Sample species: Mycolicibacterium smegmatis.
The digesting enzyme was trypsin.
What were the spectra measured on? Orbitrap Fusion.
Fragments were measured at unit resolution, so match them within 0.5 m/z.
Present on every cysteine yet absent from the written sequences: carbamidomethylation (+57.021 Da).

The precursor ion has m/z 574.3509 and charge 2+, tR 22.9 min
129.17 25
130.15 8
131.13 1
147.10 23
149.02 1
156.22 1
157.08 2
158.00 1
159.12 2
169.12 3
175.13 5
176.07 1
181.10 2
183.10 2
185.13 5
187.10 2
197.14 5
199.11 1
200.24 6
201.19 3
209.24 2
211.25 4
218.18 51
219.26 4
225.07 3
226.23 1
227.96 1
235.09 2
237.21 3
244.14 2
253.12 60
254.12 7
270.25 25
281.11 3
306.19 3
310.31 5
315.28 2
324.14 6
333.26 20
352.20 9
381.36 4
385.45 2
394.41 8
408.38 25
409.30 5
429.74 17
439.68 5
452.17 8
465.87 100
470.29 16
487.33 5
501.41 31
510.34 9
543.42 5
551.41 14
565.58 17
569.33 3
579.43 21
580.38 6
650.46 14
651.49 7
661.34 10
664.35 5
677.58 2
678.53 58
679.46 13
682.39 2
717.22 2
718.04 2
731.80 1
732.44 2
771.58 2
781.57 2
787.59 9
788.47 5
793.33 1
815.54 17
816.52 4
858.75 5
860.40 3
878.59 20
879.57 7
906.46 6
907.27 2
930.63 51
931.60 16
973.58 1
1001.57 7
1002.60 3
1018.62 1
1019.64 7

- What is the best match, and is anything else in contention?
  LRPVIVHDAK
Estimated confidence: high, 99%

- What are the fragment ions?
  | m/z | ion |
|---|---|
| 147.10 | y1 |
| 218.18 | y2 |
| 333.26 | y3 |
| 470.29 | y4 |
| 569.33 | y5 |
| 682.39 | y6 |
| 878.59 | y8 |
| 270.25 | b2 |
| 579.43 | b5 |
| 678.53 | b6 |
| 815.54 | b7 |
| 408.38 | b7++ |
| 930.63 | b8 |
| 465.87 | b8++ |
| 1001.57 | b9 |
| 501.41 | b9++ |
| 129.17 | y1-H2O |
| 200.24 | y2-H2O |
| 315.28 | y3-H2O |
| 664.35 | y6-H2O |
| 253.12 | b2-NH3 |
| 787.59 | a7 |
| 551.41 | a5 or y5-H2O |
| 565.58 | prec-H2O++ |
| 580.38 | b5 isotope |
| 679.46 | b6 isotope |
| 816.52 | b7 isotope |
| 879.57 | y8 isotope |
| 931.60 | b8 isotope |
| 1002.60 | b9 isotope |

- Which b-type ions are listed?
  b2, b5, b6, b7, b8 and b9.

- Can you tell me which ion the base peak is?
  The peak at m/z 465.87 comes from b8++, that is, the first 8 residues (LRPVIVHD), charge 2+.

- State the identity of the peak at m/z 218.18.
  m/z 218.18 is due to y2, that is, the last 2 residues (AK), charge 1+.